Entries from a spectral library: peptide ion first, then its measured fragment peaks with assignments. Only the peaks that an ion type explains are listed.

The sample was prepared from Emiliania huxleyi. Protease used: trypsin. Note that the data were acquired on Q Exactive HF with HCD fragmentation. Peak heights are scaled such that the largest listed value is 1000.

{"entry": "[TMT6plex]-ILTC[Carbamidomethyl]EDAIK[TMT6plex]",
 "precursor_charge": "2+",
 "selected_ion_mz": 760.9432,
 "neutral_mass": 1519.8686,
 "mz": [230.17, 376.28, 343.25, 315.26, 560.40, 456.34, 961.49, 489.36, 557.39, 1032.52, 675.42, 1065.55, 428.34, 405.11, 358.27, 846.46, 1178.63, 964.50, 359.25, 102.06, 804.47],
 "relInt": [1000, 337, 263, 194, 141, 119, 98, 59, 39, 30, 27, 24, 21, 18, 18, 17, 16, 16, 16, 14, 12],
 "assignment": ["whole tag", "y1+", "b1+", "a1+", "y3+", "b2+", "b6+", "y2+", "b3+", "b7+", "y4+", "y7+", "a2+", "int. C[Carbamidomethyl]ED", "y1-H2O+", "b5+", "y8+", "y6+", "y1-NH3+", "imm E", "y5+"]}
Match probability: 99%

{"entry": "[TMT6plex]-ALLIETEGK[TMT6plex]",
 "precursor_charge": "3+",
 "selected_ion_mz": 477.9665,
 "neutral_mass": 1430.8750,
 "mz": [230.17, 527.38, 414.29, 433.30, 376.28, 301.21, 102.06, 640.46, 562.34, 203.10, 386.30, 273.21, 213.09, 499.38, 544.33, 231.10, 217.15, 663.39, 769.50],
 "relInt": [1000, 877, 844, 813, 460, 360, 199, 165, 127, 114, 112, 97, 92, 89, 82, 48, 43, 41, 37],
 "assignment": ["whole tag", "b3+", "b2+", "y2+", "y1+", "b1+", "imm E", "b4+", "y3+", "int. ET-CO", "a2+", "a1+", "int. ET-H2O", "a3+", "y3-H2O+", "int. ET", "y2++", "y4+", "b5+"]}
Match probability: 99%

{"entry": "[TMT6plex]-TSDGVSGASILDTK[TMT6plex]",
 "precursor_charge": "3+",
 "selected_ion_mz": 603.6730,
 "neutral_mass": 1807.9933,
 "mz": [230.17, 376.28, 477.32, 590.30, 592.35, 689.37, 973.48, 533.28, 705.43, 661.37, 574.34, 833.42, 331.22, 776.40],
 "relInt": [1000, 546, 377, 220, 201, 148, 128, 107, 95, 67, 56, 47, 43, 31],
 "assignment": ["whole tag", "y1+", "y2+", "b4+", "y3+", "b5+", "b9-H2O+", "b3+", "y4+", "a5+", "y3-H2O+", "b7+", "b1+", "b6+"]}
Match probability: 99%

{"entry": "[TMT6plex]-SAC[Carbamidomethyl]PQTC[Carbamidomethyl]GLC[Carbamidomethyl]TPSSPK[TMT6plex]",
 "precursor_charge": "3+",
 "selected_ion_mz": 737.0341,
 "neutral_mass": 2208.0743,
 "mz": [473.33, 548.27, 230.17, 376.28, 744.45, 226.12, 388.24, 520.28, 647.39, 560.36, 773.38, 133.04, 167.08, 237.17, 317.20, 157.10, 185.09, 309.16, 218.06, 331.14, 1091.48, 542.35, 262.09, 319.11, 372.73, 171.11, 874.43, 271.68, 327.17, 360.24, 234.09, 199.11, 143.12],
 "relInt": [1000, 985, 680, 454, 362, 320, 212, 198, 183, 181, 167, 141, 139, 121, 114, 101, 98, 96, 89, 85, 74, 65, 65, 60, 60, 53, 52, 52, 49, 49, 45, 44, 44],
 "assignment": ["y2+", "b3+", "whole tag", "y1+", "y5+", "int. PQ", "b2+", "a3+", "y4+", "y3+", "b5+", "imm C(cam)", "int. PS-H2O", "y2++", "b1+", "int. PS-CO", "int. PS", "int. PQT-H2O", "int. C[Carbamidomethyl]G", "int. C[Carbamidomethyl]GL", "b8+", "y3-H2O+", "int. TC[Carbamidomethyl]", "int. TC[Carbamidomethyl]G", "y5++", "int. GL", "b6+", "y3-H2O++", "int. PQT", "a2+", "int. TC[Carbamidomethyl]-CO", "int. TP", "int. GL-CO"]}
Match probability: 99%

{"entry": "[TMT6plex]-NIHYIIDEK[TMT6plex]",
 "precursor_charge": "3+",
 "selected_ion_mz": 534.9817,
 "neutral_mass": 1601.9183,
 "mz": [136.08, 230.17, 110.07, 457.30, 297.68, 594.36, 376.28, 344.21, 505.32, 429.30, 620.35, 379.21, 566.36, 487.31, 733.43, 316.22, 757.42, 102.06],
 "relInt": [1000, 958, 866, 782, 707, 466, 455, 445, 314, 303, 159, 132, 131, 115, 104, 56, 35, 32],
 "assignment": ["imm Y", "whole tag", "imm H", "b2+", "b3++", "b3+", "y1+", "b1+", "y2+", "a2+", "y3+", "b4++", "a3+", "y2-H2O+", "y4+", "a1+", "b4+", "imm E"]}
Match probability: 99%